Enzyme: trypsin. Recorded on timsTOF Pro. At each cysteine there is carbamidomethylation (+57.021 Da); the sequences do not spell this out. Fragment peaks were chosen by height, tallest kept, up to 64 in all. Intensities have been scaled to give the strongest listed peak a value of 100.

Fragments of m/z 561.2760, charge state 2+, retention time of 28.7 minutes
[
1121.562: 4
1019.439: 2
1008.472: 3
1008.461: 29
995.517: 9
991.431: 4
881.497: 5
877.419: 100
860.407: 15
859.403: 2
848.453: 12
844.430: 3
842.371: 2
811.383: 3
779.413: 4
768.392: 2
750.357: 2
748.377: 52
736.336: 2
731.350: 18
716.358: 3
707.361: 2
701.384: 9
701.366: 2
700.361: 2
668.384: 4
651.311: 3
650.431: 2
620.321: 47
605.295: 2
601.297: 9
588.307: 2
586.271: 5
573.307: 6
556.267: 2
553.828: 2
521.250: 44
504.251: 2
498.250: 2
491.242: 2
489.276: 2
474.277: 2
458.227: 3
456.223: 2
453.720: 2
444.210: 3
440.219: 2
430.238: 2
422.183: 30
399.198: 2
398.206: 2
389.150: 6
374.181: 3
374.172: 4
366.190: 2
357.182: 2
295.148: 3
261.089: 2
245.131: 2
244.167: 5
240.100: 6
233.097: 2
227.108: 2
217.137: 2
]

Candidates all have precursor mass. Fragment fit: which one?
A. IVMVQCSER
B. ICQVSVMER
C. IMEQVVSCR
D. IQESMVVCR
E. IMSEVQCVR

Option C: IMEQVVSCR. Counting the matched b and y ions gives 2 for A, 1 for B, 10 for C, 2 for D and 3 for E.

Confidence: very high
Ions assigned:
877.42: y7
748.38: y6
620.32: y5
521.25: y4
422.18: y3
1008.46: y8
731.35: y6-17
601.30: b5
573.31: a5
389.15: internal MEQ
991.43: y8-17
374.17: b3
245.13: b2
217.14: a2
700.36: b6
233.10: internal ME-28
859.40: y7-18
261.09: internal ME